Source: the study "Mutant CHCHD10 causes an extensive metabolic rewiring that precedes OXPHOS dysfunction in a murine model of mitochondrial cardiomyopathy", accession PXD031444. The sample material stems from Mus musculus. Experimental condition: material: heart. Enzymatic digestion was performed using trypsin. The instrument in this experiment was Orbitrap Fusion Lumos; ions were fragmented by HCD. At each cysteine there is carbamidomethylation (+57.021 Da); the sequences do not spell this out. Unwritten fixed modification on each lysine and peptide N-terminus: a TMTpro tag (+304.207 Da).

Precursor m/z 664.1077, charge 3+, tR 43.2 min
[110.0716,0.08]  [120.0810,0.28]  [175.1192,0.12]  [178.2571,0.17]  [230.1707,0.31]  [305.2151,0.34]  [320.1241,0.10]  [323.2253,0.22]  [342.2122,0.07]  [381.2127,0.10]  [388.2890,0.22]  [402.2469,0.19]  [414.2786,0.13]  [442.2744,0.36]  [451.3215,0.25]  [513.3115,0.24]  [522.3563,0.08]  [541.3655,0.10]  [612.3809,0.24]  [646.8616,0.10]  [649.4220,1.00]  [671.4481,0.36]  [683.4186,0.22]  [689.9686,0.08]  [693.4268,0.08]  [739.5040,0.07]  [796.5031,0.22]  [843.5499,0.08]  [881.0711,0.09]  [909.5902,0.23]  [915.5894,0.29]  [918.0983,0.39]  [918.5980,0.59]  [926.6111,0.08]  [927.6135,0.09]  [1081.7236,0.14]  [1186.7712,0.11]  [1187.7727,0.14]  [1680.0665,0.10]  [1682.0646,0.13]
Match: HAVALLKPTK (confidence 99%)
Chemical formula: C74[13C]21H163N17[15N]6O21
Monoisotopic mass: 1989.2921 Da
Mass error: +4.6 ppm
Share of listed intensity explained: 50%
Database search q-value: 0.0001
Protein's organism: Mus musculus
Peak assignments: 451.3215: y1 | 649.4220: y3 | 1081.7236: y4 | 541.3655: y4^2 | 689.9686: y7^2 | 739.5040: y8^2 | 442.2744: b1 | 513.3115: b2 | 612.3809: b3 | 683.4186: b4 | 342.2122: b4^2 | 796.5031: b5 | 909.5902: b6 | 671.4481: b7^2 | 414.2786: a1 | 110.0716: Imm-H | 305.2151: cleaved tag